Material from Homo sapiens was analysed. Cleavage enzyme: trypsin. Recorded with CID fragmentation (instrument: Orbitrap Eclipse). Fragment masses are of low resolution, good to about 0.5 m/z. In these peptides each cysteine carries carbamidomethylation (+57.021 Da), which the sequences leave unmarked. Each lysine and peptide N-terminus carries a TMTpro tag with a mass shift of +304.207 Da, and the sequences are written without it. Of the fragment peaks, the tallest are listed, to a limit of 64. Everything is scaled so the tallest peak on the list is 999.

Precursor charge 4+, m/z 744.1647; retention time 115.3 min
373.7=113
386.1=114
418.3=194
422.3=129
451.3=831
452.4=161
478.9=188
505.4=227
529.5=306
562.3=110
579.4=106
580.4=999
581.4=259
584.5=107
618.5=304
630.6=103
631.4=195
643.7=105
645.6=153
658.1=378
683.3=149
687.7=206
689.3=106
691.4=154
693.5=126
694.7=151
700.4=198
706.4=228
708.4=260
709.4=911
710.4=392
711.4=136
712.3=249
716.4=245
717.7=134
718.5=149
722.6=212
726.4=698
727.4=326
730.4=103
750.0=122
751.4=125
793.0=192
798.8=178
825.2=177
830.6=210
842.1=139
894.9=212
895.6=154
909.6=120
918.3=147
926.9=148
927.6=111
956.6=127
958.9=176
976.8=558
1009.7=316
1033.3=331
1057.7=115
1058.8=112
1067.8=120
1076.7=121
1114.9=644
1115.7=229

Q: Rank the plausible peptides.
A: LSIQPLTQEEFDFVLSLEEK
Confidence in the match: high, 99%
Competing matches: none found

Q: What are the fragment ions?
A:
  451.3 y1
  580.4 y2
  709.4 y3
  909.6 y5
  830.6 y11 2+
  958.9 y13 2+
  1009.7 y14 2+
  1114.9 y16 2+
  418.3 b1
  505.4 b2
  618.5 b3
  956.6 b6
  1057.7 b7
  529.5 b7 2+
  722.6 b10 2+
  976.8 b14 2+
  1033.3 b15 2+
  1076.7 b16 2+
  691.4 y3-H2O
  1067.8 b16-H2O 2+
  718.5 a4
  452.4 y1 13C
  581.4 y2 13C
  710.4 y3 13C

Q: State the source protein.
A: Thymocyte nuclear protein 1 (THYN1, Q9P016), residues 203 to 222.

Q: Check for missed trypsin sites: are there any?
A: Missed cleavages: none.

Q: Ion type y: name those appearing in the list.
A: y1, y2, y3, y5, y11, y13, y14 and y16.

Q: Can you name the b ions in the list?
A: b1, b2, b3, b6, b7, b10, b14, b15 and b16.